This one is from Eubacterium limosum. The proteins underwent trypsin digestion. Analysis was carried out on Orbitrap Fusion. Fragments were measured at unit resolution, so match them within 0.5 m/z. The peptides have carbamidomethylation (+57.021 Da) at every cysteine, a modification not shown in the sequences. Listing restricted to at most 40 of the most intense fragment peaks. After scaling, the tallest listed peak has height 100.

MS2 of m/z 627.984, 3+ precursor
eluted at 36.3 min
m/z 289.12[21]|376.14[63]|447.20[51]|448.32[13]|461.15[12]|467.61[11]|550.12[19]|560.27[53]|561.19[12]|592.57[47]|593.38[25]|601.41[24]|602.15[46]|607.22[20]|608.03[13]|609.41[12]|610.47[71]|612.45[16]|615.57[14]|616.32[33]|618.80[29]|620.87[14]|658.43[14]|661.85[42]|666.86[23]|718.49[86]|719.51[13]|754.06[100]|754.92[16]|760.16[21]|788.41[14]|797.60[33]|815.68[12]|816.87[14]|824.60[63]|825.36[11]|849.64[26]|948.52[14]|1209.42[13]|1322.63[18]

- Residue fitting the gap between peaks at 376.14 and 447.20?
  The match is alanine (A): gap 71.06, residue mass 71.04.

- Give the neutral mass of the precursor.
  1880.930 Da. Working: subtract the proton mass 1.00728 from the m/z, then multiply by 3.

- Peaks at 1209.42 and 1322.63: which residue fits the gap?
  The peaks are 113.21 apart, matching leucine or isoleucine (L/I) with residue mass 113.08.

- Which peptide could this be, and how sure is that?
  AYEADPTSIFGGIIASNR (high, 99%)

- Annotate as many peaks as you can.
  y2 289.12, y3 376.14, y4 447.20, y4 M+1 448.32, y9^2 467.61, b5 550.12, y5 560.27, y5 M+1 561.19, y12-18^2 609.41, y12^2 618.80, b13^2 661.85, y13^2 666.86, b14^2 718.49, b15^2 754.06, y15^2 760.16, b16-18^2 788.41, b16^2 797.60, y16^2 824.60, b9 948.52, b12 1209.42, b13 1322.63

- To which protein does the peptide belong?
  Bifunctional purine biosynthesis protein PurH (purH, A0AAC9W3A8), residues 293 to 310 (other genes whose proteins hold it: 1).

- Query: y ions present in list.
  y2, y3, y4, y5, y9, y12, y13, y15 and y16.